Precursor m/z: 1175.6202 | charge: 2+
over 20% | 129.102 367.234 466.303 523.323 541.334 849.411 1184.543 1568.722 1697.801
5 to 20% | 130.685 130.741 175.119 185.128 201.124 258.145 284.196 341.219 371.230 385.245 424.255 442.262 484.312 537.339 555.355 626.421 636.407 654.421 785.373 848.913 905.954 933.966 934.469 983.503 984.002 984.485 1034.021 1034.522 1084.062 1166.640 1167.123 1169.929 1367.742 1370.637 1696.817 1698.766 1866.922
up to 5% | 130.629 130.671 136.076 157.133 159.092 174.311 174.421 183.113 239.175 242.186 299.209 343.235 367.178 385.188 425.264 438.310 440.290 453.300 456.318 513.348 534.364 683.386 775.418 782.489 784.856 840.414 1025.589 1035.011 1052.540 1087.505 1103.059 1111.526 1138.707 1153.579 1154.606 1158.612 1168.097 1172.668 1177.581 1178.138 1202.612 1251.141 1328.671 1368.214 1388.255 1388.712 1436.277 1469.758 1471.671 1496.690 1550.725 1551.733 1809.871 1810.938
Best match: ALVTVGIKPTWPCPSYGYIER (0.99)
Molecular formula: C110H168N26O29S | Theoretical neutral mass: 2349.2191 Da | Precursor mass error: +2.9 ppm | Share of listed intensity explained: 64% | From protein: mannose-1-phosphate guanylyltransferase (Amuc_1192, B2URD2) | Residues: 138-158 | Precursor neutral mass: 2349.226 Da
Fragment assignments: y(13) = 1568.722 | y(10) = 1184.543 | b(6) = 541.334 | b(4)-H2O = 367.234 | b(6)-H2O = 523.323 | y(14) 2+ 13C = 849.411 | b(5)-H2O = 466.303 | b(4) = 385.245 | y(14) 2+ = 848.913 | b(7)-H2O = 636.407 | y(14) = 1696.817 | b(3) = 284.196 | b(7) = 654.421 | y(8) = 984.485 | y(16) = 1866.922 | b(2) = 185.128 | int. TVGI = 371.230 | y(1) = 175.119 | y(17) 2+ 13C = 984.002 | y(16) 2+ 13C = 934.469 | y(11) = 1370.637 | int. VT = 201.124 | y(17) 2+ = 983.503 | b(5) = 484.312 | a(7) = 626.421 | y(16) 2+ = 933.966 | y(18) 2+ = 1034.021 | int. TVG = 258.145 | int. IK = 242.186 | a(2) = 157.133 | y(13) 2+ = 784.856 | y(12) = 1471.671 | immonium W = 159.092 | y(13)-H2O 13C = 1551.733 | int. GIK = 299.209 | int. PTW-H2O = 367.178 | immonium Y = 136.076 | a(5) = 456.318 | int. VT-H2O = 183.113 | int. PTW = 385.188 | y(13)-H2O = 1550.725 | int. IKPT = 440.290

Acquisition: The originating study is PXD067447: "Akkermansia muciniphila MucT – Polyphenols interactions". Sample origin: Akkermansia muciniphila ATCC BAA-835. Sample details: strain: MucT (ATCC BAA-835); material: cells; medium: basal medium; treatment: vehicle control; time: 12 h. Proteins were cut into peptides with trypsin. Tandem mass spectra were obtained on Orbitrap Exploris 480 by means of HCD fragmentation.